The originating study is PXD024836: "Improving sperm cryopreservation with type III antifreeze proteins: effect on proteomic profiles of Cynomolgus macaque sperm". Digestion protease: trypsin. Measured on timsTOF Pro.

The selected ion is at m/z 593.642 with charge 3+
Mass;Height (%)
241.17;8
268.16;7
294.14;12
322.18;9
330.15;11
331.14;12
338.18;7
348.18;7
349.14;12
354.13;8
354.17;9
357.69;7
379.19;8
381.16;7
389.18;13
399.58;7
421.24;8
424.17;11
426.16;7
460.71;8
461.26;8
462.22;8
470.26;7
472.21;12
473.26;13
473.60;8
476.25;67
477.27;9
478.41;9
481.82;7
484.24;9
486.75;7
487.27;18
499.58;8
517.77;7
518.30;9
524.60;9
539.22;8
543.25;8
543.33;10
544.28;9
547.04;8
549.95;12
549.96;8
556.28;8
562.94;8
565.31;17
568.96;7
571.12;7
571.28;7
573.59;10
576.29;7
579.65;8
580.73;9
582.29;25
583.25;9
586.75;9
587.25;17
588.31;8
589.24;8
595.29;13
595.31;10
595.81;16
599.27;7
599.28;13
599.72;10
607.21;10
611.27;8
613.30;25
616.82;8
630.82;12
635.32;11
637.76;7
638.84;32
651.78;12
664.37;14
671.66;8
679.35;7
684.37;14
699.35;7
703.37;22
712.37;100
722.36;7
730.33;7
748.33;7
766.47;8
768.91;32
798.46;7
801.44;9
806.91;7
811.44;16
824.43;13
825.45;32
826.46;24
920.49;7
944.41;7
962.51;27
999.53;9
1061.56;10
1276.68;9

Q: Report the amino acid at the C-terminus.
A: K (lysine).

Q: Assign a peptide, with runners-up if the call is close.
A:
1) NQIFSNLHIVHPTMK (99%)

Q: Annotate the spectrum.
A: int PTM (330.15); b3-H2O (338.18); int FSN (349.14); y3 (379.19); y4 (476.25); int HIVH (487.27); y5-H2O (595.29); y10²⁺ (595.31); y5 (613.30); y11²⁺ (638.84); y12-H2O²⁺ (703.37); y6 (712.37); y13²⁺ (768.91); y14-NH3²⁺ (824.43); y7 (825.45); y8 (962.51); y11 (1276.68)

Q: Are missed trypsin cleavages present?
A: The peptide contains none.

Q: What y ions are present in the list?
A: y3, y4, y5, y6, y7, y8, y10, y11 and y13.